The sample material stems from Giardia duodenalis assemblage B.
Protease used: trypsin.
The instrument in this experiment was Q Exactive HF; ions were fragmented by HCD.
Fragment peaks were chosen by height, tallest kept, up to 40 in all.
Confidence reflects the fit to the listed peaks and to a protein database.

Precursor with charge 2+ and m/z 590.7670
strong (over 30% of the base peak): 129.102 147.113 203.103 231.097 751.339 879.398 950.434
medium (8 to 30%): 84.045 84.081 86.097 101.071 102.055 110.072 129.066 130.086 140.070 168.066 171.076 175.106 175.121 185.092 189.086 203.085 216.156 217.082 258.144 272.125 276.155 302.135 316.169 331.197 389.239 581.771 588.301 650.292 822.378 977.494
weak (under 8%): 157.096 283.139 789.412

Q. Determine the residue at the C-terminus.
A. The residue is arginine (R).

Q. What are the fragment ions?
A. 175.121: y1 +R, 650.292: y5, 751.339: y6 +T, 822.378: y7 +A, 879.398: y8 +G, 950.434: y9 +A, 231.097: b2 +TE, 302.135: b3 +A, 203.103: a2, 101.071: int(AG-CO), 129.066: int(AG), 171.076: int(TS-H2O), 189.086: int(TS), 84.045: imm. E-H2O, 102.055: imm. E

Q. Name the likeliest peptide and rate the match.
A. TEAGATSC(cam)VER, 99%

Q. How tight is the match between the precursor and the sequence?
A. Since the calculated m/z is 590.7668, the error works out to +0.4 ppm.

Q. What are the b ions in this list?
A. b2 and b3.